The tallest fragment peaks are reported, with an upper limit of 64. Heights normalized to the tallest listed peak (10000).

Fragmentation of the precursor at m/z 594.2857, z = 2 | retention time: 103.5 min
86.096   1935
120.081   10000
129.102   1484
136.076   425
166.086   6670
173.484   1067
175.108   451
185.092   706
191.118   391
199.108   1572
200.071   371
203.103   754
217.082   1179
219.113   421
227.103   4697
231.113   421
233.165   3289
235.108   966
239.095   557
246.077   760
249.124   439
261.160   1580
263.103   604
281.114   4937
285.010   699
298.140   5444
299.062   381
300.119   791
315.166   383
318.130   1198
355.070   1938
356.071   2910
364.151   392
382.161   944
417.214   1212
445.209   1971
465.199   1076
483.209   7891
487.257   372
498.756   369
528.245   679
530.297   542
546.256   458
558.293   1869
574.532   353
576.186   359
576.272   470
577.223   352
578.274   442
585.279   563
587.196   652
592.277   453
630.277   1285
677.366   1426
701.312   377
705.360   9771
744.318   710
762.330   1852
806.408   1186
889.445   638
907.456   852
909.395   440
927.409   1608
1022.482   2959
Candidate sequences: {"FLPEAFTTDF": 0.99}
Formula: C58H78N10O17
Explained intensity: 81%
Cleavages seen: 7 of 9
Taxon: Homo sapiens
Measured neutral mass: 1186.557 Da
Peak assignments:
86.096   1935 "immonium L/I"
120.081   10000 "immonium F"
129.102   1484 "unassigned"
136.076   425 "unassigned"
166.086   6670 "y1+"
173.484   1067 "unassigned"
175.108   451 "TT-CO internal"
185.092   706 "TT-H2O internal"
191.118   391 "AF-CO internal"
199.108   1572 "PE-CO internal"
200.071   371 "unassigned"
203.103   754 "TT internal"
217.082   1179 "TD internal"
219.113   421 "AF internal"
227.103   4697 "PE internal"
231.113   421 "FT-H2O internal"
233.165   3289 "a2+"
235.108   966 "unassigned"
239.095   557 "unassigned"
246.077   760 "unassigned"
249.124   439 "FT internal"
261.160   1580 "b2+"
263.103   604 "y2-H2O+"
281.114   4937 "y2+"
285.010   699 "unassigned"
298.140   5444 "PEA internal"
299.062   381 "unassigned"
300.119   791 "TTD-H2O internal"
315.166   383 "unassigned"
318.130   1198 "TTD internal"
355.070   1938 "unassigned"
356.071   2910 "unassigned"
364.151   392 "y3-H2O+"
382.161   944 "y3+"
417.214   1212 "unassigned"
445.209   1971 "PEAF internal"
465.199   1076 "y4-H2O+"
483.209   7891 "y4+"
487.257   372 "b4+"
498.756   369 "unassigned"
528.245   679 "unassigned"
530.297   542 "a5+"
546.256   458 "PEAFT internal"
558.293   1869 "b5+"
574.532   353 "unassigned"
576.186   359 "unassigned"
576.272   470 "unassigned"
577.223   352 "unassigned"
578.274   442 "unassigned"
585.279   563 "prec-H2O++"
587.196   652 "unassigned"
592.277   453 "unassigned"
630.277   1285 "y5+"
677.366   1426 "a6+"
701.312   377 "y6+"
705.360   9771 "b6+"
744.318   710 "unassigned"
762.330   1852 "unassigned"
806.408   1186 "b7+"
889.445   638 "b8-H2O+"
907.456   852 "b8+"
909.395   440 "y8-H2O+"
927.409   1608 "y8+"
1022.482   2959 "b9+"

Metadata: The sample is from Homo sapiens. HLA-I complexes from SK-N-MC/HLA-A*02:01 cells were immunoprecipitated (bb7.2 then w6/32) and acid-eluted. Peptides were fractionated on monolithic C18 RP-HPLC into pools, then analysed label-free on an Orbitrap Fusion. The sample: run type: fraction series; strain: SK-N-MC expressing HLA-A*02:01; material: cells; health: Ewing sarcoma; treatment: interferon gamma; dose: 100 IU/mL; time: 24 h; extract: HLA class I peptides (bb7.2 immunoprecipitation); fraction: 4. Proteolytic digestion was not part of the sample preparation. These are HCD spectra acquired on Orbitrap Fusion.